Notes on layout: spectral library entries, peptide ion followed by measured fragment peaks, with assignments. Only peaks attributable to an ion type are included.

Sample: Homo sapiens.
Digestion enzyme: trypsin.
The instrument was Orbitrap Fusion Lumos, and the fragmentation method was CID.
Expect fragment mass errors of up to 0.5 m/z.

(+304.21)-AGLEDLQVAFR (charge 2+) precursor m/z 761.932
1) 376.33=22 "b1"
2) 546.28=11 "b3"
3) 647.38=10 "a4"
4) 675.36=35 "b4"
5) 676.45=10 "b4 13C"
6) 733.39=100 "y6"
7) 734.36=25 "y6 13C"
8) 753.11=31 "precursor-H2O++"
9) 790.37=100 "b5"
10) 848.52=23 "y7"
11) 977.37=22 "y8"
12) 1031.56=11 "b7"
13) 1130.74=20 "b8"
14) 1147.62=35 "y10"
15) 1201.59=19 "b9"
Estimated confidence: 99%

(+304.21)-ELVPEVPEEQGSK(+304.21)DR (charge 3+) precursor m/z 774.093
1) 434.19=26 "b1"
2) 497.80=14 "y6++"
3) 547.29=26 "b2"
4) 562.55=26 "y7++"
5) 646.36=100 "b3"
6) 647.41=26 "b3 13C"
7) 675.26=36 "y9++"
8) 725.03=50 "y10++"
9) 756.28=17 "b11++"
10) 838.14=78 "y12++"
11) 872.43=28 "b5"
12) 873.44=13 "b5 13C"
13) 944.22=30 "y14++"
14) 971.52=21 "b6"
15) 1073.77=40 "b14++"
16) 1349.67=25 "y9"
17) 1350.58=14 "y9 13C"
18) 1674.84=15 "y12"
Estimated confidence: 99%

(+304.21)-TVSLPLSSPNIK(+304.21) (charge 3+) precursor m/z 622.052
1) 388.31=100 "y4++"
2) 401.83=23 "b5++"
3) 431.85=29 "y5++"
4) 451.29=63 "y1"
5) 452.26=10 "y1 13C"
6) 458.39=23 "b6++"
7) 475.42=21 "y6++"
8) 492.88=16 "b7-H2O++"
9) 501.91=14 "b7++"
10) 536.47=82 "b8-H2O++"
11) 545.51=9 "b8++"
12) 564.39=10 "y2"
13) 571.56=6 "y8-H2O++"
14) 580.45=25 "y8++"
15) 594.32=7 "b9++"
16) 678.41=6 "y3"
17) 705.42=31 "b4"
18) 706.50=9 "b4 13C"
19) 707.58=81 "b11++"
20) 758.49=7 "y4-NH3"
21) 775.47=65 "y4"
22) 776.47=16 "y4 13C"
23) 862.49=7 "y5"
24) 915.52=20 "b6"
25) 916.49=8 "b6 13C"
26) 1002.56=11 "b7"
27) 1089.60=44 "b8"
28) 1090.62=19 "b8 13C"
Estimated confidence: 99%